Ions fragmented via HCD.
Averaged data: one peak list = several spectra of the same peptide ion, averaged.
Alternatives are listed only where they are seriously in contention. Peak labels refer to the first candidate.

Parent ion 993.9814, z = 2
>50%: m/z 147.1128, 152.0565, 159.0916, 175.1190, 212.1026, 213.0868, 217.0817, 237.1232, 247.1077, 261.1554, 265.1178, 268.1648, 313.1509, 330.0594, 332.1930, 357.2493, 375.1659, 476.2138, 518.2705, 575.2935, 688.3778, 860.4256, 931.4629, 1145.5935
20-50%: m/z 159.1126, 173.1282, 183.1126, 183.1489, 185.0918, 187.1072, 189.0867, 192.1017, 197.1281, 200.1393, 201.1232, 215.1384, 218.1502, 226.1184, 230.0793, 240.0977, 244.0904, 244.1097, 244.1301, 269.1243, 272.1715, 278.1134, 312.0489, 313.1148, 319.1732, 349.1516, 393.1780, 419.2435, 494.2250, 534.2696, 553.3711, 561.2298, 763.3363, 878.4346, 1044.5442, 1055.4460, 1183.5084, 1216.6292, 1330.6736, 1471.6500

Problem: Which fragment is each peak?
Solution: {"y1 +K": 147.1128, "y2 +N": 261.1554, "y3 +A": 332.1930, "y4 +W": 518.2705, "y5 +G": 575.2935, "y6 +L": 688.3778, "y8 +GD": 860.4256, "y9 +A": 931.4629, "y10 +L": 1044.5442, "y11 +T": 1145.5935, "y12 +A": 1216.6292, "y13 +N": 1330.6736, "b2 +YT": 265.1178, "b3 +Q": 393.1780, "b4 +T": 494.2250, "y2-NH3": 244.1301, "b2-H2O": 247.1077, "b3-H2O": 375.1659, "b4-H2O": 476.2138, "a2": 237.1232, "internal TL-H2O": 197.1281, "internal TL": 215.1384, "internal AGD": 244.0904, "internal GW": 244.1097, "internal YN": 278.1134, "internal YNA": 349.1516, "immonium W": 159.0916}

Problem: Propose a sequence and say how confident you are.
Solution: YTQTYNATLAGDLGWANK
Estimated confidence: very strong, 99%

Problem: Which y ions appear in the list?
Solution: y1, y2, y3, y4, y5, y6, y8, y9, y10, y11, y12 and y13.

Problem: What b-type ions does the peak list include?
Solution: b2, b3 and b4.

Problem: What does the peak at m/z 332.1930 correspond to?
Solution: The ion y3 gives the peak at m/z 332.1930; it corresponds to the last 3 residues (ANK), charge 1+.